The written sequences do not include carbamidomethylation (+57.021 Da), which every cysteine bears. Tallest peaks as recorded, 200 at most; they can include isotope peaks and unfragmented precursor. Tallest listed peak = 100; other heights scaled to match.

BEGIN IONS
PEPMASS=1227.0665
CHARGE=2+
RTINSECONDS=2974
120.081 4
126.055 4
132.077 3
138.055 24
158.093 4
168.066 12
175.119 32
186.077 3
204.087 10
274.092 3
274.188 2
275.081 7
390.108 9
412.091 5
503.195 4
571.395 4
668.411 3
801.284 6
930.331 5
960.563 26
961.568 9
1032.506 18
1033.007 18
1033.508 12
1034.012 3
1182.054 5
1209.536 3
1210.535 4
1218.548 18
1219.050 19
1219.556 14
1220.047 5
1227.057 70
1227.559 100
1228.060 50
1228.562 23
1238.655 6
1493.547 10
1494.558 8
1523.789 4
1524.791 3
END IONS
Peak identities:
y1 +R 175.119
y2 +V 274.188
y5 +ALI 571.395
y8 +FQN 960.563
y10 +YD 1238.655
y13 +VGE 1523.789
y17++ 1032.506
b2 +NC 275.081
b3 +D 390.108
b4 +L 503.195
b6 +FE[Cation:Na] 801.284
b7 +E 930.331
b12 1493.547
y1-NH3 158.093
y6-NH3 668.411
parent-NH3++ 1218.548
parent++ 1227.057
F immonium 120.081
y8 isotope 961.568
y17++ isotope 1033.007
y17++ 2nd isotope 1033.508
y17++ 3rd isotope 1034.012
parent-NH3++ isotope 1219.050
parent-NH3++ 2nd isotope 1219.556
parent++ isotope 1227.559
parent++ 2nd isotope 1228.060
parent++ 3rd isotope 1228.562
b12 isotope 1494.558
y13 isotope 1524.791
Sequence: NCDLFEEVGEYDFQNALIVR plus a sodium ion in place of a proton (+21.982 Da), site not determined (90%)
Source protein: Albumin (ALB, P35747)
Location: 414-433
Species: Equus caballus

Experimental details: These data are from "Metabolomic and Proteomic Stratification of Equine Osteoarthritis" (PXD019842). This sample is of Equus caballus origin. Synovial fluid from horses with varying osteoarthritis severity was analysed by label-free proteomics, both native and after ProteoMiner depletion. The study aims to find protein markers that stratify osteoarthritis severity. Recorded for this sample: material: synovial fluid; extract: native (no depletion). Protease: trypsin. The mass spectrometer used for acquisition was Q Exactive.